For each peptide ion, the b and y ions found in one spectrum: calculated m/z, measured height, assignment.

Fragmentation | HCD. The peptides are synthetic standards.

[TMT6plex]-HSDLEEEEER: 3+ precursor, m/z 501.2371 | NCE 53
175.119;719 "y1+"
184.118;729 "b1++"
227.634;260 "b2++"
285.148;450 "b3++"
304.162;460 "y2+"
367.229;889 "b1+"
433.204;100 "y3+"
454.261;270 "b2+"
562.247;100 "y4+"
569.288;999 "b3+"
682.372;30 "b4+"
691.289;70 "y5+"
820.332;30 "y6+"

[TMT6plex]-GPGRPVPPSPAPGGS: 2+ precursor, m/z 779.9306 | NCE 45
106.050;40 "y1+"
163.071;40 "y2+"
220.093;80 "y3+"
287.192;230 "b1+"
317.146;999 "y4+"
384.244;20 "b2+"
388.183;60 "y5+"
441.266;130 "b3+"
445.774;290 "b7++"
485.235;90 "y6+"
494.301;100 "b8++"
537.817;130 "b9++"
572.267;10 "y7+"
586.343;70 "b10++"
597.367;200 "b4+"
621.861;30 "b11++"
669.320;20 "y8+"
694.420;90 "b5+"
766.373;210 "y9+"
793.488;90 "b6+"
987.594;30 "b8+"
1074.626;80 "b9+"
1171.678;30 "b10+"
1242.716;20 "b11+"
1272.670;20 "y14+"

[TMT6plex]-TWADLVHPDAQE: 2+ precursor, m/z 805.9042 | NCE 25
276.119;40 "y2+"
331.218;40 "b1+"
347.156;30 "y3+"
462.183;10 "y4+"
517.297;20 "b2+"
526.790;180 "b7++"
559.236;999 "y5+"
575.316;30 "b8++"
588.334;30 "b3+"
632.830;380 "b9++"
668.348;390 "b10++"
696.295;240 "y6+"
703.361;220 "b4+"
732.378;599 "b11++"
795.363;30 "y7+"
816.445;150 "b5+"
908.447;90 "y8+"
915.514;579 "b6+"
1052.573;709 "b7+"
1094.511;10 "y10+"
1280.591;20 "y11+"

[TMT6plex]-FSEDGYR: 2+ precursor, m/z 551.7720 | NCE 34
175.119;310 "y1+"
377.239;90 "b1+"
395.204;999 "y3+"
464.271;60 "b2+"
510.231;120 "y4+"
593.313;160 "b3+"
639.273;10 "y5+"
708.340;719 "b4+"
726.305;100 "y6+"
765.362;320 "b5+"
928.425;140 "b6+"

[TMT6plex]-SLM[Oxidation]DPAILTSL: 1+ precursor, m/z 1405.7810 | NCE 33
317.202;143 "b1+"
430.286;214 "b2+"
577.322;125 "b3+"
692.349;999 "b4+"
714.440;71 "y7+"
789.401;36 "b5+"
860.439;285 "b6+"
973.523;339 "b7+"
1086.607;214 "b8+"
1187.654;71 "b9+"
1274.686;36 "b10+"

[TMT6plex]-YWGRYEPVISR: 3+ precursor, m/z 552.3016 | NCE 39
175.119;519 "y1+"
262.151;110 "y2+"
286.182;100 "y5++"
375.235;150 "y3+"
393.234;250 "b1+"
396.721;260 "b4++"
474.303;120 "y4+"
478.253;60 "b5++"
510.285;10 "y8++"
538.796;60 "y9++"
542.774;559 "b6++"
571.356;999 "y5+"
579.313;150 "b2+"
591.301;240 "b7++"
631.836;140 "y10++"
636.334;130 "b3+"
640.835;370 "b8++"
697.377;110 "b9++"
700.399;110 "y6+"
740.893;130 "b10++"
863.462;150 "y7+"
1084.541;10 "b6+"
1280.662;10 "b8+"

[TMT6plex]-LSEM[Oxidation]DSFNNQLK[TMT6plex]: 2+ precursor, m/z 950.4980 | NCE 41
343.254;759 "b1+"
376.276;999 "y1+"
430.286;539 "b2+"
489.360;480 "y2+"
559.329;569 "b3+"
617.418;190 "y3+"
706.364;10 "b4+"
731.461;190 "y4+"
821.391;60 "b5+"
845.504;130 "y5+"
908.423;40 "b6+"
992.573;100 "y6+"
1079.605;150 "y7+"
1194.632;60 "y8+"

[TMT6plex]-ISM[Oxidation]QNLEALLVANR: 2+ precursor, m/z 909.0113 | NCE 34
175.119;470 "y1+"
289.162;59 "y2+"
343.254;999 "b1+"
360.199;294 "y3+"
430.286;411 "b2+"
459.267;176 "y4+"
572.352;176 "y5+"
577.322;59 "b3+"
685.436;118 "y6+"
756.473;353 "y7+"
819.423;59 "b5+"
885.515;176 "y8+"
998.599;176 "y9+"
1061.550;59 "b7+"
1112.642;118 "y10+"
1132.587;59 "b8+"
1240.701;118 "y11+"

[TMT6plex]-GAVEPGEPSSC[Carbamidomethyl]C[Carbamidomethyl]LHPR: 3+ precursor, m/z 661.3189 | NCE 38
175.119;280 "y1+"
272.172;420 "y2+"
287.192;120 "b1+"
358.229;509 "b2+"
409.231;140 "y3+"
457.297;589 "b3+"
522.315;60 "y4+"
557.250;30 "y9++"
586.340;999 "b4+"
682.345;110 "y5+"
683.393;70 "b5+"
740.414;230 "b6+"
869.457;180 "b7+"
929.408;180 "y7+"
1016.440;250 "y8+"
1113.493;290 "y9+"
1299.557;20 "y11+"